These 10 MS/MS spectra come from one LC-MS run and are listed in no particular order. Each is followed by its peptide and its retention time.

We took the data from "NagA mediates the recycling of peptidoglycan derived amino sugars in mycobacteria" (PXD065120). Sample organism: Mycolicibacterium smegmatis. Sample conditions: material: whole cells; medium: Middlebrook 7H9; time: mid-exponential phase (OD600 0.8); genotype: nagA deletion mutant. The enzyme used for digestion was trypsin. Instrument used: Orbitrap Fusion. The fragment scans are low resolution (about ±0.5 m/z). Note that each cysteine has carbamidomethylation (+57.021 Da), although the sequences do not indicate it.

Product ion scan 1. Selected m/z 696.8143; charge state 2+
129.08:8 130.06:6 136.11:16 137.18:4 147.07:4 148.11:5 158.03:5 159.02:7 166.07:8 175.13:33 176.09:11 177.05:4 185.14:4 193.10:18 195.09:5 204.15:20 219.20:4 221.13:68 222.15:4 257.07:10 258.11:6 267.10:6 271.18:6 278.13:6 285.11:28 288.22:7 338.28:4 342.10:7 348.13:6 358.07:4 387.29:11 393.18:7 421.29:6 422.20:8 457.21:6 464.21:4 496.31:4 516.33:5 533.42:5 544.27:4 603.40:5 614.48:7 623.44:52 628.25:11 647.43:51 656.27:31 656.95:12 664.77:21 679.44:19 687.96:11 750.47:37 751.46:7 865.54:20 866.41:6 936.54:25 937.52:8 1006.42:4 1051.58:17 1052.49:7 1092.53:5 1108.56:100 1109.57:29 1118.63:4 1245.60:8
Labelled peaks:
136.11 → imm Y
175.13 → y1
257.07 → a2
267.10 → b2-H2O
271.18 → y2-NH3
285.11 → b2
288.22 → y2
342.10 → b3
387.29 → y3
457.21 → b4
516.33 → y4
623.44 → y11²⁺
679.44 → y5
687.96 → parent-H2O²⁺
750.47 → y6
751.46 → y6 isotope
865.54 → y7
866.41 → y7 isotope
936.54 → y8
937.52 → y8 isotope
1006.42 → b9
1051.58 → y9
1052.49 → y9 isotope
1108.56 → y10
1109.57 → y10 isotope
1245.60 → y11
Assignment: M[Oxidation]HGDADAYEVLR
Confidence: 99%
RT (min): 33.1

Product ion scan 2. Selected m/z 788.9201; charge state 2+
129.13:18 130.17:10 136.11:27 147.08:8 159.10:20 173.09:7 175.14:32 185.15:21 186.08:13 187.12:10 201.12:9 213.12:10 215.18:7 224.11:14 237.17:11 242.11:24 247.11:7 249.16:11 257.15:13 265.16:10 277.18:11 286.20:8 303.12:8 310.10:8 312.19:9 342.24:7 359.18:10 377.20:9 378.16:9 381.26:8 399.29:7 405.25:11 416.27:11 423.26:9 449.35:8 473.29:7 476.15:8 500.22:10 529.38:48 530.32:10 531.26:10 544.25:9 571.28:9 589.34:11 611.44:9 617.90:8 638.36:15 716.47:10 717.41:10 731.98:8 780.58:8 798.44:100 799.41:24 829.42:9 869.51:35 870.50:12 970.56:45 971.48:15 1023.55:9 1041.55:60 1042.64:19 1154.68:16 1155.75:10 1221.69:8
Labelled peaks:
136.11 → imm Y
159.10 → b2
175.14 → y1
242.11 → b3-H2O
342.24 → y3-NH3
359.18 → y3
399.29 → y4-NH3
405.25 → b4-H2O
416.27 → y4
423.26 → b4
529.38 → y5
530.32 → y5 isotope
589.34 → b6-H2O
798.44 → y8
799.41 → y8 isotope
869.51 → y9
870.50 → y9 isotope
970.56 → y10
971.48 → y10 isotope
1023.55 → y11-H2O
1041.55 → y11
1042.64 → y11 isotope
1154.68 → y12
1155.75 → y12 isotope
Assignment: GTTYLATAPGDLGLAR
Confidence: 99%
RT (min): 68.8

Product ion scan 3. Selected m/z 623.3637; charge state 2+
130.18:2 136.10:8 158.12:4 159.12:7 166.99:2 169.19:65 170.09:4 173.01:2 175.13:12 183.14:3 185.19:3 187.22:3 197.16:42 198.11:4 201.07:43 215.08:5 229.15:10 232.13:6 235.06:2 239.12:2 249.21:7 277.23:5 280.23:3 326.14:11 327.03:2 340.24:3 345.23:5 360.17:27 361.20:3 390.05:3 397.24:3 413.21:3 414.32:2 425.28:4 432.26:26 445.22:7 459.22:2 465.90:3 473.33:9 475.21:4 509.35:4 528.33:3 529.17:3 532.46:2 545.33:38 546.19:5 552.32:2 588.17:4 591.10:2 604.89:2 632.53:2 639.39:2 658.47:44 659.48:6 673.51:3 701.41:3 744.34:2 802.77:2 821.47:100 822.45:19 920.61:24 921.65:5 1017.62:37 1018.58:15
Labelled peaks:
136.10 → imm Y
158.12 → y1-NH3
175.13 → y1
201.07 → a2
215.08 → y2-NH3
229.15 → b2
232.13 → y2
326.14 → b3
345.23 → y3
397.24 → a4
425.28 → b4
432.26 → y4
509.35 → y9²⁺
528.33 → y5-NH3
545.33 → y5
546.19 → y5 isotope
658.47 → y6
659.48 → y6 isotope
701.41 → b6
821.47 → y7
822.45 → y7 isotope
920.61 → y8
921.65 → y8 isotope
1017.62 → y9
1018.58 → y9 isotope
Assignment: DLPVYIISIGR
Confidence: 99%
RT (min): 101.7

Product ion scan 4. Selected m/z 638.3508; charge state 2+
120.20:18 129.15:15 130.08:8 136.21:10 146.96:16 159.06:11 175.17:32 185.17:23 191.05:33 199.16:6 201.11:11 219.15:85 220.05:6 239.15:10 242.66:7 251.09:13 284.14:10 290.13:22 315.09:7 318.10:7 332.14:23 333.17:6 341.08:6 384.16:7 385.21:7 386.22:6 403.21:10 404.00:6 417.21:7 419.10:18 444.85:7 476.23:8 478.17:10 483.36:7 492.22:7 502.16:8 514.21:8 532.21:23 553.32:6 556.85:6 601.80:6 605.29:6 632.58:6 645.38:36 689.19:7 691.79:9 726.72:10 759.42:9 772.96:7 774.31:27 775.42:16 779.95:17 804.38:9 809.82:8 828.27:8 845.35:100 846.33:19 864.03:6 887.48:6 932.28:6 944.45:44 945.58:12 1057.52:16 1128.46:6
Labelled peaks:
175.17 → y1
191.05 → a2
201.11 → b2-H2O
219.15 → b2
290.13 → y2
332.14 → b3
403.21 → a4
419.10 → y3
502.16 → b5
514.21 → y4-H2O
532.21 → y4
645.38 → y5
774.31 → y6
775.42 → y6 isotope
828.27 → y7-NH3
845.35 → y7
846.33 → y7 isotope
944.45 → y8
945.58 → y8 isotope
1057.52 → y9
1128.46 → y10
Assignment: FALVAEILEDR
Confidence: 99%
RT (min): 98.7

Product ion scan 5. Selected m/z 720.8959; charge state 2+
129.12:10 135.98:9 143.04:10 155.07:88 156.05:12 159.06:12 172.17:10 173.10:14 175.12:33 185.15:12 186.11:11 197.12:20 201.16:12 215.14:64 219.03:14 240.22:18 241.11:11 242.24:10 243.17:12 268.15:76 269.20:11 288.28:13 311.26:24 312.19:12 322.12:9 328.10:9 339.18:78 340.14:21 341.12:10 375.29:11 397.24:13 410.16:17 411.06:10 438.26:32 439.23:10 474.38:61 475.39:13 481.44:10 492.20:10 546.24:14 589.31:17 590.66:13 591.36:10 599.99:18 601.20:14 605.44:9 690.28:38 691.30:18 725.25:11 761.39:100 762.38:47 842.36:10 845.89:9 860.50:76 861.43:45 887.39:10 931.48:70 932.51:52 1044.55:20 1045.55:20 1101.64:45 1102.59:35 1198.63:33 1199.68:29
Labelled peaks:
159.06 → imm W
175.12 → y1
215.14 → a2
243.17 → b2
288.28 → y2
322.12 → b3-H2O
340.14 → b3
397.24 → b4
474.38 → y3
475.39 → y3 isotope
492.20 → b5-H2O
589.31 → y4
599.99 → y11²⁺
690.28 → y5
691.30 → y5 isotope
761.39 → y6
762.38 → y6 isotope
860.50 → y7
861.43 → y7 isotope
931.48 → y8
932.51 → y8 isotope
1044.55 → y9
1101.64 → y10
1102.59 → y10 isotope
1198.63 → y11
1199.68 → y11 isotope
Assignment: ELPGLAVATDWLR
Confidence: 99%
RT (min): 104.7

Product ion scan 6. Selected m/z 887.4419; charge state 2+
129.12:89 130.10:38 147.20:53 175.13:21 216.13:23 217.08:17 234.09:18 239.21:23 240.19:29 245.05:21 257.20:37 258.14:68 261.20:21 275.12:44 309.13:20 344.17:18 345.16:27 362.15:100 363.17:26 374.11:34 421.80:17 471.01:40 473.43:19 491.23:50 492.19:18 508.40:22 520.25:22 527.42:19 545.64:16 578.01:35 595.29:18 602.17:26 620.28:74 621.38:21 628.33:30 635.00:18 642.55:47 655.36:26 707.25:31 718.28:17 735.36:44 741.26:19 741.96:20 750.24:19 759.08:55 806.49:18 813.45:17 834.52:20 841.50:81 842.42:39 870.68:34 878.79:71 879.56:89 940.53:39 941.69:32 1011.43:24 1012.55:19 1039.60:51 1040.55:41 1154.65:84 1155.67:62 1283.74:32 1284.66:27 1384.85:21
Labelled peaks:
129.12 → a1
147.20 → y1
257.20 → y2-H2O
275.12 → y2
344.17 → y3-H2O
345.16 → y3-NH3
362.15 → y3
363.17 → y3 isotope
471.01 → b8²⁺
491.23 → y4
492.19 → y4 isotope
508.40 → b4
578.01 → b10²⁺
620.28 → y5
621.38 → y5 isotope
642.55 → b11²⁺
655.36 → b5
718.28 → y6-NH3
735.36 → y6
813.45 → a7
834.52 → y7
841.50 → b7
842.42 → b7 isotope
878.79 → parent-H2O²⁺
940.53 → b8
1039.60 → b9
1040.55 → b9 isotope
1154.65 → b10
1155.67 → b10 isotope
1283.74 → b11
1284.66 → b11 isotope
Assignment: RHTIFGEVVDEESQK
Confidence: 99%
RT (min): 37.3

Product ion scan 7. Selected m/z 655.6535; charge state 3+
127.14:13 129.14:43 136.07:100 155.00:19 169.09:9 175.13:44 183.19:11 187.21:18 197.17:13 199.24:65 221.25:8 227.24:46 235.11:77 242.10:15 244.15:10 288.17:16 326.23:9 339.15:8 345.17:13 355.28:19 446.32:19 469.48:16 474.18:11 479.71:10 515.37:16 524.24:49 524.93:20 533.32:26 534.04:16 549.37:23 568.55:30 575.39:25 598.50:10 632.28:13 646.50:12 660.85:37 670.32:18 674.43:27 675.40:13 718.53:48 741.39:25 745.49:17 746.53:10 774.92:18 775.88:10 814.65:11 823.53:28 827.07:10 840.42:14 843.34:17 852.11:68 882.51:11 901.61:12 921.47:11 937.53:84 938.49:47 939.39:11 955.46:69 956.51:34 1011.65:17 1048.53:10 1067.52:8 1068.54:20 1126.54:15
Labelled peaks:
136.07 → imm Y
175.13 → y1
235.11 → a2
288.17 → y2
446.32 → y4
533.32 → b10-H2O²⁺
568.55 → y16³⁺
575.39 → y5
632.28 → y11²⁺
646.50 → b12²⁺
660.85 → y12²⁺
674.43 → y6
675.40 → y6 isotope
718.53 → y13²⁺
745.49 → y7
746.53 → y7 isotope
774.92 → y14²⁺
823.53 → y15²⁺
852.11 → y16²⁺
882.51 → y8
901.61 → y17²⁺
1011.65 → y9
1126.54 → y10
Assignment: YVGPIDGHDEHAVESALR
Confidence: 99%
RT (min): 45.4

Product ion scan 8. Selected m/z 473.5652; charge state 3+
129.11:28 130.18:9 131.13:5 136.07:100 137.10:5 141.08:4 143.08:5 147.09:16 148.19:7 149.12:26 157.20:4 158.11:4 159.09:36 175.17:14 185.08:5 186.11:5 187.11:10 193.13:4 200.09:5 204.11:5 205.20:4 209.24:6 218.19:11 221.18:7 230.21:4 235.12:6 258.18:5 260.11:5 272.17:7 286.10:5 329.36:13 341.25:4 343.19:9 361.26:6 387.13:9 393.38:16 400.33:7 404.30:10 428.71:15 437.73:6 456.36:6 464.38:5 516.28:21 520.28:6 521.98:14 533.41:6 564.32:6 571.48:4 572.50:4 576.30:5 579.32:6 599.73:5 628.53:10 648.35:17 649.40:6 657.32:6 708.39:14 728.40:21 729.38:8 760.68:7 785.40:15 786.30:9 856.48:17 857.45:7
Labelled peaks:
129.11 → y1-H2O
136.07 → imm Y
147.09 → y1
159.09 → imm W
193.13 → a2
221.18 → b2
260.11 → b3-H2O
393.38 → y6²⁺
404.30 → y3
428.71 → y7²⁺
516.28 → y4-NH3
521.98 → y8²⁺
533.41 → y4
571.48 → y9²⁺
628.53 → y11²⁺
648.35 → y5
649.40 → y5 isotope
785.40 → y6
786.30 → y6 isotope
856.48 → y7
857.45 → y7 isotope
Assignment: YGGVWAHDETRK
Confidence: 99%
RT (min): 23.7

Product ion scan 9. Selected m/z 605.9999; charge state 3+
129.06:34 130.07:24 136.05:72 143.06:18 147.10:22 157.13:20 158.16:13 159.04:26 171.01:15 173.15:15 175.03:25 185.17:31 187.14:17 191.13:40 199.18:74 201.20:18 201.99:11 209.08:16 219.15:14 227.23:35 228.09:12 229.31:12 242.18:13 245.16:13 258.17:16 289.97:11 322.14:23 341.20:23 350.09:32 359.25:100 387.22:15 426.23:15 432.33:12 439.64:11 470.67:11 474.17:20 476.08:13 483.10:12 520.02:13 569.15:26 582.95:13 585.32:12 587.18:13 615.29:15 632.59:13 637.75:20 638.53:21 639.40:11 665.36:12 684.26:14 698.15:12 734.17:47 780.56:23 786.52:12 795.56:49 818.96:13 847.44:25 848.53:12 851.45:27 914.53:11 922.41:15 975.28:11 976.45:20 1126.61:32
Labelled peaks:
157.13 → y1-H2O
175.03 → y1
199.18 → a2
209.08 → b2-H2O
227.23 → b2
245.16 → y2-NH3
341.20 → y3-H2O
359.25 → y3
474.17 → y4
587.18 → y5
615.29 → b11²⁺
637.75 → y11²⁺
734.17 → y6
795.56 → y14²⁺
847.44 → y7
848.53 → y7 isotope
Assignment: LIAEDGELKLFLDPSR
Confidence: 99%
RT (min): 87.9

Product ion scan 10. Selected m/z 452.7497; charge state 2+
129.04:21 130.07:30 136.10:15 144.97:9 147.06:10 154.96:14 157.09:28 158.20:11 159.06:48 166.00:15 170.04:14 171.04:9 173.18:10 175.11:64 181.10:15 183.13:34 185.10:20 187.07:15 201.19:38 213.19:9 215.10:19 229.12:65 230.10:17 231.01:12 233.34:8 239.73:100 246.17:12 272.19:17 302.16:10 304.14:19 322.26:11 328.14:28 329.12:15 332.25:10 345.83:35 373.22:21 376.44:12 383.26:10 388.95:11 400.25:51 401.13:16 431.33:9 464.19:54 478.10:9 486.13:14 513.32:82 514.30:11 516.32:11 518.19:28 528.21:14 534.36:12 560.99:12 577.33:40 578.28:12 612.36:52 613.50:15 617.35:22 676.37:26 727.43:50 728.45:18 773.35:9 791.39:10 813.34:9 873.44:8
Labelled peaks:
157.09 → y1-H2O
175.11 → y1
201.19 → a2
229.12 → b2
246.17 → y2
328.14 → b3
464.19 → y4
577.33 → y5
578.28 → y5 isotope
676.37 → y6
773.35 → y7-H2O
791.39 → y7
Assignment: LDVLAM[Oxidation]AR
Confidence: 99%
RT (min): 40.0